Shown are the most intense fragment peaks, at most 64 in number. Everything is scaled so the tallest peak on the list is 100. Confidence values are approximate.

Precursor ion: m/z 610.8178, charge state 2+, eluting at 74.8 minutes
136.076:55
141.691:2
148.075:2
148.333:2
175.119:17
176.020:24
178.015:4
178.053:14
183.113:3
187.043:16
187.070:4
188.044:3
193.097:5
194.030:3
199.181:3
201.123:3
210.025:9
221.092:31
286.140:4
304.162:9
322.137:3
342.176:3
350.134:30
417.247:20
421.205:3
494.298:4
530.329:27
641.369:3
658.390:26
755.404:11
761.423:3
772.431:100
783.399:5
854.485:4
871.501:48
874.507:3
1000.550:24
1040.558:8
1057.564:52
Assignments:
y1	175.119
y2	304.162
y3	417.247
y4	530.329
y5	658.390
y6	772.431
y7	871.501
y8	1000.550
y9	1057.564
b2	221.092
b3	350.134
y5-NH3	641.369
y6-NH3	755.404
a2	193.097
a3	322.137
int. GE	187.070
int. GEV	286.140
int. VNQ	342.176
immonium Y	136.076
Plausible peptides: {"YGEVNQLLER": "99%"}
Calculated mass: 1219.6197 Da
Error: +1.1 ppm
Explained intensity: 80%
Cleavages seen: 9 of 9
Measured neutral mass: 1219.621 Da

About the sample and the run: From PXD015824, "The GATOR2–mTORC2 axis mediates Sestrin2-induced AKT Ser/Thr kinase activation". Sample species: Homo sapiens. The sample: strain: HepG2; material: cell lysate; extract: anti-Flag pull-down; time: 24 h after adenovirus. Protease used: trypsin. Measured on Orbitrap Fusion (HCD).